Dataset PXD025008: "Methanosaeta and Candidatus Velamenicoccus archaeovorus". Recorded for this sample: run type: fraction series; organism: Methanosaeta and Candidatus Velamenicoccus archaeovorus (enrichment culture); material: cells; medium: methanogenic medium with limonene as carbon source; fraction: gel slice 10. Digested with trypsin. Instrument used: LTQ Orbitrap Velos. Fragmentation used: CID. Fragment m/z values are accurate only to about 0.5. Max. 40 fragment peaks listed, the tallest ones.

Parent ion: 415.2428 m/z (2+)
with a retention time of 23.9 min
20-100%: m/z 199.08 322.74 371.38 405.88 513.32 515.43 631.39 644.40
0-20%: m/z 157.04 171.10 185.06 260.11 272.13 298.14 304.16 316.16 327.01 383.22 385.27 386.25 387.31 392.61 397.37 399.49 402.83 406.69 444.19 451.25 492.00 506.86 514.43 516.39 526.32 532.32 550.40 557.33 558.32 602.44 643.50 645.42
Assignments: 304.16 = y2 +ER | 532.32 = y4 +ID | 631.39 = y5 +V | 199.08 = b2 +VV | 298.14 = b3 +V | 526.32 = b5 +ID | 157.04 = y1-H2O | 171.10 = a2 | 405.88 = prec-H2O 2+
Suggested sequence: VVVIDER
ID confidence: 80%
Observed mass: 828.471 Da